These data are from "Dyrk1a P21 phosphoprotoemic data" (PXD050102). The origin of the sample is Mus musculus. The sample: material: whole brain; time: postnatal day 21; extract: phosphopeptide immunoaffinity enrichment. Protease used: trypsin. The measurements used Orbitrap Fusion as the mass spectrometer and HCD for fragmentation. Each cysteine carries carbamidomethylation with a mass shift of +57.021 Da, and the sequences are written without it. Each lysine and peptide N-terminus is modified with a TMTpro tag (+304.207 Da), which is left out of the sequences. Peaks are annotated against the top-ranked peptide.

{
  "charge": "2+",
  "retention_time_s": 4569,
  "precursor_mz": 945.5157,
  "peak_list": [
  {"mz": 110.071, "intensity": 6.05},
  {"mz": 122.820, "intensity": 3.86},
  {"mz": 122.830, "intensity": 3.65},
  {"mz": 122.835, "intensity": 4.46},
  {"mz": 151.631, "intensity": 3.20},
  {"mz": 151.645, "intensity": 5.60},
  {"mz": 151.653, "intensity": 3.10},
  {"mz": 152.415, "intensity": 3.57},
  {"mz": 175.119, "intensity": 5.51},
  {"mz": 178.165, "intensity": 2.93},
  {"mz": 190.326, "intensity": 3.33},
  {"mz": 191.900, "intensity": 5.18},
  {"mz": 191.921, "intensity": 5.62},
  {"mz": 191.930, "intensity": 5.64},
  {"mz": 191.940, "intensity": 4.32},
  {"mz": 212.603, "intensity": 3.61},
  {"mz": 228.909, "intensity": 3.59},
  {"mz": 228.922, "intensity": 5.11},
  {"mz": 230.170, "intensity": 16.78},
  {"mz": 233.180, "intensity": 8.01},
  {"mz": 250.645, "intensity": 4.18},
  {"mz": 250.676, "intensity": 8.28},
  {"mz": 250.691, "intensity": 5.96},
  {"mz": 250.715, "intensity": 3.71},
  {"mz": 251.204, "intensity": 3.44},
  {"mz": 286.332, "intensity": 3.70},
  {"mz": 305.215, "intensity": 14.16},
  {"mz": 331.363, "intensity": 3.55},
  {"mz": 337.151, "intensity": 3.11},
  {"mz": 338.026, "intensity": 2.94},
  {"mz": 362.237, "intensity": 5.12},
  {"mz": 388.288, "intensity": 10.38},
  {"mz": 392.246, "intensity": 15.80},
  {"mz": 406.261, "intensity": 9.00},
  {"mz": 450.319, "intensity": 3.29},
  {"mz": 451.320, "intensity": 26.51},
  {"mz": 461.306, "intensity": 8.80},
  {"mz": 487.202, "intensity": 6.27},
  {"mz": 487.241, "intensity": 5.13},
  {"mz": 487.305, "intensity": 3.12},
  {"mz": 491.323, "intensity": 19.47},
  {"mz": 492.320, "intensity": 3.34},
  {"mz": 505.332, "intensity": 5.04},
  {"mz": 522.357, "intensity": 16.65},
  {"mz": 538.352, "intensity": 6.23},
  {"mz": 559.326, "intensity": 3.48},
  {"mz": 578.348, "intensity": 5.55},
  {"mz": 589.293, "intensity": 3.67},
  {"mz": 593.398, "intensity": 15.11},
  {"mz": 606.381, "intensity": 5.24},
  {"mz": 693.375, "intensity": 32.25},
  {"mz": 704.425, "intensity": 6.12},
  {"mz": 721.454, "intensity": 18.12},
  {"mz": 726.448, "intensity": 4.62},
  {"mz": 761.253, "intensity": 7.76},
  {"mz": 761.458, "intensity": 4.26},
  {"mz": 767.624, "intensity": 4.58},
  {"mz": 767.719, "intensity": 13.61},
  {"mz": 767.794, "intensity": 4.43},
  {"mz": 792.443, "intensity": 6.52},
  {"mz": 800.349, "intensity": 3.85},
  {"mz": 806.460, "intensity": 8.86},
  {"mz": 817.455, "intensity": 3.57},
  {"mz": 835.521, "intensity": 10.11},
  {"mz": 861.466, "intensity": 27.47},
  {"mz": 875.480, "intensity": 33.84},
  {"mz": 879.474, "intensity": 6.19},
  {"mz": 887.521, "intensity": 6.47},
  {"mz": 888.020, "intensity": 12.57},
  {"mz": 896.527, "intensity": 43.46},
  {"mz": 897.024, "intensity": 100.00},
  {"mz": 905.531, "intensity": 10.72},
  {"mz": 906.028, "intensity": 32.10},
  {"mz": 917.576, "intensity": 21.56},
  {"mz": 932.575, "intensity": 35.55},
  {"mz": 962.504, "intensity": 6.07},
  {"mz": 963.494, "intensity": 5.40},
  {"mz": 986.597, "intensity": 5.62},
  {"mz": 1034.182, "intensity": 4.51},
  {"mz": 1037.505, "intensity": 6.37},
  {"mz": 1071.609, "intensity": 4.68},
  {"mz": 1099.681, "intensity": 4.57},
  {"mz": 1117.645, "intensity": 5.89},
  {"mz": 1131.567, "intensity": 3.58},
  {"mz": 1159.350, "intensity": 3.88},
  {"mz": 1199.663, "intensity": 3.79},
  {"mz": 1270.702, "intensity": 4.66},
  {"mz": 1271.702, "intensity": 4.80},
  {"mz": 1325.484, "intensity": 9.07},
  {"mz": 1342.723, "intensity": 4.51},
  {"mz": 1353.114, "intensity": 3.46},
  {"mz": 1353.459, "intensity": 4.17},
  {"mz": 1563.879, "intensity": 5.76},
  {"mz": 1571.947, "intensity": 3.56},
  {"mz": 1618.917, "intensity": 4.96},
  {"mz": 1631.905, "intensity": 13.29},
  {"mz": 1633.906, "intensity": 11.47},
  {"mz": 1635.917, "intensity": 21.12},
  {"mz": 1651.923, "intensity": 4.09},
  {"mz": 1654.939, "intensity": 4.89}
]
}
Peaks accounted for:
305.22	cleaved tag
392.25	b1
451.32	y1
505.33	y2-NH3
522.36	y2
578.35	b3
593.40	y3
693.38	b4
704.43	y4-NH3
721.45	y4
806.46	b5
875.48	b6-H3PO4
896.53	precursor-H3PO4²⁺
917.58	y6
986.60	y7-H3PO4
1071.61	b8-H3PO4
1099.68	y8-H3PO4
1199.66	b9-H3PO4
1270.70	b10-H3PO4
1271.70	b10-H3PO4 isotope
Proposed sequence: SVSDIS[+79.9663]PVQAAK
Chance of being right: 99%
Runners-up: -
Formula: C67[13C]14H139N16[15N]4O28P | Calculated monoisotopic mass: 1889.0156 Da | Mass error: +0.6 ppm | Explained intensity: 31% | Source protein: Kinesin-like protein KIF2A (Kif2a, P28740) | Position in protein: 134-145